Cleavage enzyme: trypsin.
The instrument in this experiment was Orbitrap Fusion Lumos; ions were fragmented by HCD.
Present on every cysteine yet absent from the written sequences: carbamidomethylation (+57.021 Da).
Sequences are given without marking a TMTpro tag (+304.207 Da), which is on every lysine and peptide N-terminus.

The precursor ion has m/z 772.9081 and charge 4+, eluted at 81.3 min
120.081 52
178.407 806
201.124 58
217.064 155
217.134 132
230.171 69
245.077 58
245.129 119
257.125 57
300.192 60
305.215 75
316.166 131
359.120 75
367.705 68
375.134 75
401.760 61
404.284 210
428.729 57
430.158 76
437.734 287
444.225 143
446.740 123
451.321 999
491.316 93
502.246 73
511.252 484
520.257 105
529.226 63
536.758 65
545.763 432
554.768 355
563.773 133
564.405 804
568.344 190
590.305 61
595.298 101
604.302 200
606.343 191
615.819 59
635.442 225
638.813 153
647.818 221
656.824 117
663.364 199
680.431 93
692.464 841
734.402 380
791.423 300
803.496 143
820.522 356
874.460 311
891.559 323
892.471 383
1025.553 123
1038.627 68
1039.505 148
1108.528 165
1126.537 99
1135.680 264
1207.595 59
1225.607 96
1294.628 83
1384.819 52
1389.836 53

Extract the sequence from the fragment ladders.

The precursor has m/z 772.9081 and charge 4+, which gives a neutral mass of 3087.603 Da.

Reading the y ions from the C-terminus, with water plus a proton (19.018) as the start:
y1 451.321: +432.303 = K(+304.21)
y2 564.405: +113.084 = L/I
y3 635.442: +71.037 = A
y4 692.464: +57.022 = G
y5 820.522: +128.058 = Q
y6 891.559: +71.037 = A
y7 1038.627: +147.068 = F
y8 1135.680: +97.053 = P
MH+ minus the last y ion: 1952.93 = unidentified residues

The b-ion series, read from the N-terminus, with a start of 1.007 (one proton):
b1 404.284: +403.277 = V with the terminal +304.21
b2 491.316: +87.032 = S
b3 606.343: +115.027 = a mass that would fit D
b4 663.364: +57.021 = G
b5 734.402: +71.038 = A
b6 791.423: +57.021 = G
b7 892.471: +101.048 = T
b8 1039.505: +147.034 = M(+15.99)
b9 1126.537: +87.032 = S
b10 1225.607: +99.070 = V

Across the two ladders, b 1225.607 to the complement of y 1135.680: 728.33 = unidentified residues

Result: VS[115.027 Da]GAGTM[Oxidation]SV[728.33 Da]PFAQGALK, incomplete where a mass is shown. L = Leu or Ile.

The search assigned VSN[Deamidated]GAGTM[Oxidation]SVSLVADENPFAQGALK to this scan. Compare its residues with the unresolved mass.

115.027 Da is N[Deamidated], whose residues add up to 115.027.
728.33 Da is SLVADEN, whose residues add up to 728.334.
Its calculated mass is 3087.604 Da, and the precursor gives 3087.603.

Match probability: 0.99
Interpreted peaks:
  451.32 y1
  564.41 y2
  635.44 y3
  692.46 y4
  820.52 y5
  891.56 y6
  1038.63 y7
  1135.68 y8
  568.34 y8++
  1025.55 y17++
  404.28 b1
  491.32 b2
  606.34 b3
  663.36 b4
  734.40 b5
  791.42 b6
  892.47 b7
  1039.51 b8
  1126.54 b9
  1225.61 b10
  803.50 y5-NH3
  874.46 b7-H2O
  1108.53 b9-H2O
  1207.60 b10-H2O
  1294.63 b11-H2O
  201.12 internal SL
  217.13 internal PF-CO
  245.08 internal DE
  245.13 internal PF
  257.13 internal AQG
  300.19 internal VSL
  316.17 internal PFA
  359.12 internal DEN
  430.16 internal ADEN
  444.23 internal PFAQ
  120.08 immonium F
  305.22 intact tag